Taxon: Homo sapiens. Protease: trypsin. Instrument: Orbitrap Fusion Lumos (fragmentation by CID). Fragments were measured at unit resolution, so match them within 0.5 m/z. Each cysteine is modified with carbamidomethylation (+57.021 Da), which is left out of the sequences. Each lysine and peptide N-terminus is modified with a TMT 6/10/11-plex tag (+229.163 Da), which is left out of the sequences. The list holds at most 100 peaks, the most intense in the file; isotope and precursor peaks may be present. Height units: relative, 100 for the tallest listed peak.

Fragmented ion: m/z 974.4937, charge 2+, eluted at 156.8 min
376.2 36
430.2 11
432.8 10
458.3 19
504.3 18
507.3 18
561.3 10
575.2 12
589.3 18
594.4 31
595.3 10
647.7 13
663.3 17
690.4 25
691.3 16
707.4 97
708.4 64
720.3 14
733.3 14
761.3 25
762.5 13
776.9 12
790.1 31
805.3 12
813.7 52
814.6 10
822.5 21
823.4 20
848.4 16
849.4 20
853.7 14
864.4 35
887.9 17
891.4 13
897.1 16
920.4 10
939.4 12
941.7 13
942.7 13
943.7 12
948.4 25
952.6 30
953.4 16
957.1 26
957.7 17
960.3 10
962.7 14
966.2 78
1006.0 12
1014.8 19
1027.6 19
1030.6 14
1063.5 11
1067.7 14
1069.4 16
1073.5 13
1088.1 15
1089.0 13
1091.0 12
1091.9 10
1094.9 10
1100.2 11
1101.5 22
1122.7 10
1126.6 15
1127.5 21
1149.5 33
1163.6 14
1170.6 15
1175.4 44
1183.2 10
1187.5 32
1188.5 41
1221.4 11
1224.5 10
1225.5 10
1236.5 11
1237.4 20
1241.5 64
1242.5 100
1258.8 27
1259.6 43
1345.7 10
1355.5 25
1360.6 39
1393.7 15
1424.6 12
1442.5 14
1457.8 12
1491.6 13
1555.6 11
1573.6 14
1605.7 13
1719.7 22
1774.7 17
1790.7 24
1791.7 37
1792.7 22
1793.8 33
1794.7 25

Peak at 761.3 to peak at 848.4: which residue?
Gap of 87.1 observed, consistent with residue mass 87.0 for serine (S).

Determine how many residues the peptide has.
13 residues in total.

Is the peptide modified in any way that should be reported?
Nope.

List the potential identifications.
NNMTASMFDLSMK, 99%

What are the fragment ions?
y1 (376.2), a2 (430.2), b2 (458.3), y2 (507.3), a3 (561.3), b3 (589.3), y3 (594.4), y3 M+1 (595.3), b4 (690.4), y4 (707.4), a5 (733.3), b5 (761.3), y5-NH3 (805.3), y5 (822.5), b6 (848.4), b8 (1126.6), y8-NH3 (1170.6), y8 (1187.5), b9-NH3 (1224.5), b9-NH3 M+1 (1225.5), b9 (1241.5), y9 (1258.8), b11-NH3 (1424.6), b12-NH3 (1555.6)

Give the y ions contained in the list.
y1, y2, y3, y4, y5, y8 and y9.

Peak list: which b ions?
b2, b3, b4, b5, b6, b8 and b9.

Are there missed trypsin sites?
None present.